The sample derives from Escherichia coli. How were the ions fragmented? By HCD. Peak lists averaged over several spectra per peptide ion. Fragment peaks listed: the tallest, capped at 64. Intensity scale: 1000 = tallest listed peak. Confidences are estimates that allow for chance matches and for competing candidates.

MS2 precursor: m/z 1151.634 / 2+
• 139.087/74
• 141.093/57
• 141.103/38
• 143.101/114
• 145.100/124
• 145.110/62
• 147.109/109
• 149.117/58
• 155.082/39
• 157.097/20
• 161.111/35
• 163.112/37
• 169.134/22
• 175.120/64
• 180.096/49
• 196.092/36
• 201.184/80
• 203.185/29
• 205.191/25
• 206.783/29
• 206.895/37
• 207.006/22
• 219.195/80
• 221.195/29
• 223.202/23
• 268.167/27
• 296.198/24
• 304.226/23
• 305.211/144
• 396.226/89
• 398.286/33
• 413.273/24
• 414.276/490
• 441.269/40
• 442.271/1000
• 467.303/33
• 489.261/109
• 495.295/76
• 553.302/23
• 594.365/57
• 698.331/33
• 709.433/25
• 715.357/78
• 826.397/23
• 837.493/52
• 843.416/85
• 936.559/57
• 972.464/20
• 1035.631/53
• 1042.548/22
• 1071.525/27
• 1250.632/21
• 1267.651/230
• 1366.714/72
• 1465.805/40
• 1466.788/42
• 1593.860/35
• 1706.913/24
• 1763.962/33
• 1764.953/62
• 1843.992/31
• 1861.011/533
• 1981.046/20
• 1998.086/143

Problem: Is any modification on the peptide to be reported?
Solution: Yes. Reportable: an iTRAQ 8-plex tag on the N-terminus.

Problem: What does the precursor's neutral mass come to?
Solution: The calculation (m/z − 1.00728) × 2 returns 2301.253 Da.

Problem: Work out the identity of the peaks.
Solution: y1 = 175.120; y4 = 489.261; y6 = 715.357; y7 = 843.416; y8 = 972.464; y9 = 1071.525; y11 = 1267.651; y12 = 1366.714; y13 = 1465.805; y14 = 1593.860; y15 = 1706.913; y16 = 1763.962; y17 = 1861.011; b1 = 442.271; b4 = 709.433; b5 = 837.493; b6 = 936.559; b7 = 1035.631; y6-NH3 = 698.331; y7-NH3 = 826.397; y11-NH3 = 1250.632; y17-NH3 = 1843.992; a1 = 414.276; internal-PG = 155.082; internal-PGL = 268.167; internal-VVP = 296.198; internal-PGLQ = 396.226; internal-PGLQV = 495.295; internal-PVVEQ = 553.302; internal-PGLQVV = 594.365; tag ion = 305.211; y13 13C = 1466.788; y16 13C = 1764.953

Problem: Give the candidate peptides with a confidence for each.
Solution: [iTRAQ8plex]-HPGLQVVPVVEQPEAGWR
How sure: 99%
Also possible: none in contention

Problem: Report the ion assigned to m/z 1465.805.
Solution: m/z 1465.805 is labelled y13, which refers to the last 13 residues (VVPVVEQPEAGWR), charge 1+.

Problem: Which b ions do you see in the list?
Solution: b1, b4, b5, b6 and b7.

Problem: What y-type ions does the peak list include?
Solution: y1, y4, y6, y7, y8, y9, y11, y12, y13, y14, y15, y16 and y17.